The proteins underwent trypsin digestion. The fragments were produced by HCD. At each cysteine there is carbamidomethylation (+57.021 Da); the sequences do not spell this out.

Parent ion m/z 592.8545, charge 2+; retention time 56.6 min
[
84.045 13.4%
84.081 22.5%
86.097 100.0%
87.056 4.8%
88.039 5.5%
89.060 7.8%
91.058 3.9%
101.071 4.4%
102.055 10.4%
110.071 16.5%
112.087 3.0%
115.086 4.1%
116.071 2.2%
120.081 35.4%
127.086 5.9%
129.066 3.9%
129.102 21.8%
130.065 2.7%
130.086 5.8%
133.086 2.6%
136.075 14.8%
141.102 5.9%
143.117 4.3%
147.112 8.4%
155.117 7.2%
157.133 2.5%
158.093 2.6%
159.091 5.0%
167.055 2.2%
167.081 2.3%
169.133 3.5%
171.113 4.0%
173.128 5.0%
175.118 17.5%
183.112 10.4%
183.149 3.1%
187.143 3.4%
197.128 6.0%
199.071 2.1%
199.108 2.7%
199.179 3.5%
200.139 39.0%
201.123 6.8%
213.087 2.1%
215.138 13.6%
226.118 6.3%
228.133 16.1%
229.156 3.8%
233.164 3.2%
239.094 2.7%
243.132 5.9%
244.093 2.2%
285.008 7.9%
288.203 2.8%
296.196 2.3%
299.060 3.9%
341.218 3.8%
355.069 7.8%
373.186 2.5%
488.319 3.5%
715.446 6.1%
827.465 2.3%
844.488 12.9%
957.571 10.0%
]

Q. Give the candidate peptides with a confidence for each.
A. NLIENLTVLR (0.99)

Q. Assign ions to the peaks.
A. 84.045 is Imm-E-H2O, 86.097 is Imm-L/I, 87.056 is a1, 102.055 is Imm-E, 112.087 is Imm-R-NH3, 158.093 is y1-NH3, 175.118 is y1, 200.139 is a2, 228.133 is b2, 288.203 is y2, 341.218 is b3, 488.319 is y4, 715.446 is y6, 827.465 is y7-NH3, 844.488 is y7, 957.571 is y8